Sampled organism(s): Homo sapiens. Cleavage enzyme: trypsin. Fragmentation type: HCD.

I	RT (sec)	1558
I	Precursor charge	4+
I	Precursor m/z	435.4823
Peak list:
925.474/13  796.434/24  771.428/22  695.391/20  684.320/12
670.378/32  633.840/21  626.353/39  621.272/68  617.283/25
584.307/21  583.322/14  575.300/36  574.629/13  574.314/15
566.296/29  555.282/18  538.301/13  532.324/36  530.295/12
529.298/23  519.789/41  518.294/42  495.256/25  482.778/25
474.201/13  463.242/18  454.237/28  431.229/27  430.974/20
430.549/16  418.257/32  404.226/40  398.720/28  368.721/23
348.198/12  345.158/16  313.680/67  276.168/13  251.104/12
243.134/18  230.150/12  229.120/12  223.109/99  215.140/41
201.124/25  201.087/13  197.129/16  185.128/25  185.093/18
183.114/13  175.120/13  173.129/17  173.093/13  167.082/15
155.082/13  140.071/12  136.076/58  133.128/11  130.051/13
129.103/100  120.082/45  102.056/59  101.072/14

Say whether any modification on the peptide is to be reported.
No, nothing to report.

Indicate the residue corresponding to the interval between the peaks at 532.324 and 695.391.
Gap: 163.067 | Match: tyrosine (Y) | Residue mass: 163.063

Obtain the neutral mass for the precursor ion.
Mass (neutral) 1737.900 Da, computed as (m/z − 1.00728) × 4.

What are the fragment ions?
175.120 y1 +R, 276.168 y2 +T, 404.226 y3 +Q, 532.324 y4 +K, 695.391 y5 +Y, 348.198 y5++, 796.434 y6 +T, 398.720 y6++, 925.474 y7 +E, 463.242 y7++, 519.789 y8++ +L, 584.307 y9++ +E, 633.840 y10++ +V, 454.237 y7-H2O++, 575.300 y9-H2O++, 555.282 b5-NH3, 684.320 b6-NH3, 101.072 a1, 430.974 p-H2O++++, 431.229 p-NH3++++, 102.056 immonium E, 136.076 immonium Y

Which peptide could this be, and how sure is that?
QDTKVELETYKQTR (high, 99%)